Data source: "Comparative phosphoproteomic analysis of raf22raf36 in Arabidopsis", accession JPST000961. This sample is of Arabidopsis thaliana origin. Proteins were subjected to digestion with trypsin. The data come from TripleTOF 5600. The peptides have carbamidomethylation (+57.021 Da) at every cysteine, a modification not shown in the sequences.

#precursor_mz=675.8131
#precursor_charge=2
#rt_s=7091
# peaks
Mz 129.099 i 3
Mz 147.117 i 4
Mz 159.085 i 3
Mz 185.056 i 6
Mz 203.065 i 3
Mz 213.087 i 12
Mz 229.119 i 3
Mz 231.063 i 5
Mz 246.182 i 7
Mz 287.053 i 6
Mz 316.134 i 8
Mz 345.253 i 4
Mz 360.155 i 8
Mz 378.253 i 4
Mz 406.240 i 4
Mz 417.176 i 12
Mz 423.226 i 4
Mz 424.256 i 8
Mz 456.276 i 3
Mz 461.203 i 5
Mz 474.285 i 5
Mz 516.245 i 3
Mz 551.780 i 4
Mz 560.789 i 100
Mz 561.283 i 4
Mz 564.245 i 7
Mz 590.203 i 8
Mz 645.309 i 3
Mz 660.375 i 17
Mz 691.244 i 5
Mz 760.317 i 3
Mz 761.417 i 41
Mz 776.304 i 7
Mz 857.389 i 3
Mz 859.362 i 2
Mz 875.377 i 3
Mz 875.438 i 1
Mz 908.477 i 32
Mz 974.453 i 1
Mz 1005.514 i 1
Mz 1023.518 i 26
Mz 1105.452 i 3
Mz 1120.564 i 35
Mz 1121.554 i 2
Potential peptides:
1. DDPDFTWEVVK, 0.90
Modifications: none; Molecular formula: C62H87N13O21; Calculated mass: 1349.6139 Da; Backbone bonds with an ion: 8 of 10; Neutral mass: 1349.612 Da
Fragment annotation:
mz,ion
203.065,a2
213.087,int(DP)
229.119,int(EV)
231.063,b2
246.182,y2
345.253,y3
360.155,int(PDF)
417.176,int(TWE)
456.276,y4-H2O
461.203,int(PDFT)
474.285,y4
516.245,int(TWEV)
551.780,y9-H2O(2+)
560.789,y9(2+)
564.245,int(FTWE)
590.203,b5
660.375,y5
691.244,b6
761.417,y6
908.477,y7
1005.514,y8-H2O
1023.518,y8
1105.452,b9
1120.564,y9